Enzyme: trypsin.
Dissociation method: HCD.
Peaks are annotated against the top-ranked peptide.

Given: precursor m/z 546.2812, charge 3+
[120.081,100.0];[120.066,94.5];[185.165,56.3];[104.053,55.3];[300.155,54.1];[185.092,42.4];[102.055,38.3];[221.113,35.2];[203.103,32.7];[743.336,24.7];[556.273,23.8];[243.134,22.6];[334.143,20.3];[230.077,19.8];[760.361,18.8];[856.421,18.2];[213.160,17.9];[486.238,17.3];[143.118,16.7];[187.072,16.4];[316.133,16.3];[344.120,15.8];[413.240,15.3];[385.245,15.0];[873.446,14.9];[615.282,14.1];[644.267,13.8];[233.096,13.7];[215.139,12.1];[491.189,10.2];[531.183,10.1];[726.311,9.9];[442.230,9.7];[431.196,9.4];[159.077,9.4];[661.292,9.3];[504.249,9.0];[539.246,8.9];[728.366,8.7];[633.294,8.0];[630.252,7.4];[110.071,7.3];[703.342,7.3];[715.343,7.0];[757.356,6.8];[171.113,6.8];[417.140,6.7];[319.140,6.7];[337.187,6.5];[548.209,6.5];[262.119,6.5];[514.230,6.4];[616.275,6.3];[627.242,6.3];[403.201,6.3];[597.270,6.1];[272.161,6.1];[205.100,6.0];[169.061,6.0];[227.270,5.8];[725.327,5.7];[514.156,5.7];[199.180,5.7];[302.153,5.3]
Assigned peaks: 120.066 [y1], 221.113 [y2], 213.160 [b2], 442.230 [b4], 556.273 [b5], 703.342 [b6], 760.361 [b7], 873.446 [b8], 102.055 [y1-18], 203.103 [y2-18], 334.143 [y3-18], 504.249 [y5-18], 633.294 [y6-18], 539.246 [b5-17], 743.336 [b7-17], 856.421 [b8-17], 185.165 [a2], 143.118 [int GI-28], 159.077 [int EG-28], 169.061 [int EG-18], 171.113 [int GI], 187.072 [int EG], 205.100 [int MT-28], 215.139 [int IE-28], 230.077 [int ND], 233.096 [int MT], 243.134 [int IE], 262.119 [int NF], 300.155 [int IEG], 302.153 [int GLM], 319.140 [int NFG], 344.120 [int NDN], 403.201 [int GLMT], 413.240 [int GIIE], 431.196 [int EGLM], 491.189 [int NDNF], 104.053 [imm M], 120.081 [imm F]
Putative peptide: VINDNFGIIEGLMTT (confidence 99%)
Molecular formula: C72H117N17O24S
Theoretical neutral mass: 1635.8178 Da
Precursor error: +2.4 ppm
Intensity explained: 77%
Bond coverage: 8 of 14
Neutral mass: 1635.822 Da